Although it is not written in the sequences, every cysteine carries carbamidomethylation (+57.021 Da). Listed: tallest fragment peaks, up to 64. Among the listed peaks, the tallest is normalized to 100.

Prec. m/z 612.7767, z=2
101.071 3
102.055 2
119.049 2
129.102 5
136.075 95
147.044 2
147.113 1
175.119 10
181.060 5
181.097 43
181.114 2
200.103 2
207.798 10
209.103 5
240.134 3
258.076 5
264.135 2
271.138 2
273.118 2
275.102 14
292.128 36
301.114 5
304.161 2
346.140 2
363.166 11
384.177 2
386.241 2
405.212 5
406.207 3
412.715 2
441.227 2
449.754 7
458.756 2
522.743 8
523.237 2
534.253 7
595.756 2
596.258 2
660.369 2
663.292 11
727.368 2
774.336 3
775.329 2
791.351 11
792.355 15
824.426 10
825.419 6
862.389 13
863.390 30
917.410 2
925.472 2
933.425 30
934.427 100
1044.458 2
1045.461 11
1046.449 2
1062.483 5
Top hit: YQAAQEETER
ID confidence: confident
Could also be: none
Elemental formula: C50H77N15O21 | Intensity explained: 45% | Bonds covered: 8 of 9 | Source protein: YbaB/EbfC DNA-binding family protein (RAM_26665, A0A9R0P059) | Position in protein: 35-44 | Protein's organism: Amycolatopsis mediterranei | Residues whose order the peaks leave open: Y1-Q2
Assigned peaks:
101.071 3 immonium Q
102.055 2 immonium E
119.049 2 unassigned
129.102 5 unassigned
136.075 95 immonium Y
147.044 2 unassigned
147.113 1 unassigned
175.119 10 y1
181.060 5 unassigned
181.097 43 unassigned
181.114 2 unassigned
200.103 2 internal QA
207.798 10 unassigned
209.103 5 unassigned
240.134 3 unassigned
258.076 5 unassigned
264.135 2 a2
271.138 2 internal QAA
273.118 2 unassigned
275.102 14 b2-NH3
292.128 36 b2
301.114 5 unassigned
304.161 2 y2
346.140 2 b3-NH3
363.166 11 b3
384.177 2 unassigned
386.241 2 unassigned
405.212 5 y3
406.207 3 unassigned
412.715 2 unassigned
441.227 2 unassigned
449.754 7 unassigned
458.756 2 unassigned
522.743 8 unassigned
523.237 2 unassigned
534.253 7 y4
595.756 2 unassigned
596.258 2 unassigned
660.369 2 unassigned
663.292 11 y5
727.368 2 unassigned
774.336 3 unassigned
775.329 2 unassigned
791.351 11 y6
792.355 15 unassigned
824.426 10 unassigned
825.419 6 unassigned
862.389 13 y7
863.390 30 unassigned
917.410 2 unassigned
925.472 2 unassigned
933.425 30 y8
934.427 100 unassigned
1044.458 2 y9-NH3
1045.461 11 unassigned
1046.449 2 unassigned
1062.483 5 unassigned

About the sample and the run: Derived from Amycolatopsis mediterranei S699. Sample details: material: cells. The peptides result from digestion with trypsin. Source instrument: Q Exactive.